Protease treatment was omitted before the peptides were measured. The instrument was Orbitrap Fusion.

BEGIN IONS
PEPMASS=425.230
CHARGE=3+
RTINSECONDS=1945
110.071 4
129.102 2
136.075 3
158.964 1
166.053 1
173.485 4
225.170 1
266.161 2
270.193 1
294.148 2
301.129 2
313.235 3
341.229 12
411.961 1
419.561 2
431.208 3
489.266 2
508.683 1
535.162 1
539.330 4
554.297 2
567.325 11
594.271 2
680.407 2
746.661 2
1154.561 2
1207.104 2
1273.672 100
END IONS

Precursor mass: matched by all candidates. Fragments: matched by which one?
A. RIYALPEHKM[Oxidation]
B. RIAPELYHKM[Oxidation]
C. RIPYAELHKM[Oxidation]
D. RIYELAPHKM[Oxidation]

B, peptide RIAPELYHKM[Oxidation].

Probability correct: 0.99
Peak annotations:
H immonium 110.071
Y immonium 136.075
y1+ 166.053
b2+ 270.193
y2+ 294.148
a3+ 313.235
b3+ 341.229
y3+ 431.208
a5+ 539.330
b5+ 567.325
y4+ 594.271
b6+ 680.407
precursor+ 1273.672